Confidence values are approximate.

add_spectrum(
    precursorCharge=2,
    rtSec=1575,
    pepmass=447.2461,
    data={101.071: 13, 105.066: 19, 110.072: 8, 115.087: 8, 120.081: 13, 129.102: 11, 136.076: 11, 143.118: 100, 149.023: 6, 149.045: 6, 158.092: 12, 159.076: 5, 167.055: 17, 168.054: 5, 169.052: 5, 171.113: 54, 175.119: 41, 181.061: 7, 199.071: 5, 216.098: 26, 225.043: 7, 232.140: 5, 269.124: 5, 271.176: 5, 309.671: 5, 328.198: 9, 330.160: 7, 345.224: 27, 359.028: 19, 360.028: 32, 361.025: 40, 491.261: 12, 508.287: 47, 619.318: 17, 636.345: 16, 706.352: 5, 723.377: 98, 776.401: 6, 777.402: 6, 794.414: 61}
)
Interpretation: VASQYGIR, secure
Modified residues: none; Monoisotopic mass: 892.4767 Da; Intensity explained: 71%; Cleavages seen: 6 of 7; Protein match: Thioredoxin 1 (trxA, P12243); Precursor neutral mass: 892.478 Da; Termini: one end was not made by the enzyme; Order not fixed by the main ion series: G6-I7
Assigned peaks:
mz,ion
101.071,imm(Q)
136.076,imm(Y)
143.118,a2
158.092,y1-NH3
159.076,int AS
171.113,b2
175.119,y1
216.098,int SQ
271.176,y2-NH3
328.198,y3-NH3
345.224,y3
491.261,y4-NH3
508.287,y4
619.318,y5-NH3
636.345,y5
706.352,y6-NH3
723.377,y6
776.401,y7-H2O
794.414,y7

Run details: The biological source of the sample is Synechococcus elongatus PCC 7942 = FACHB-805. The proteins underwent trypsin digestion. The peptides were measured on Q Exactive.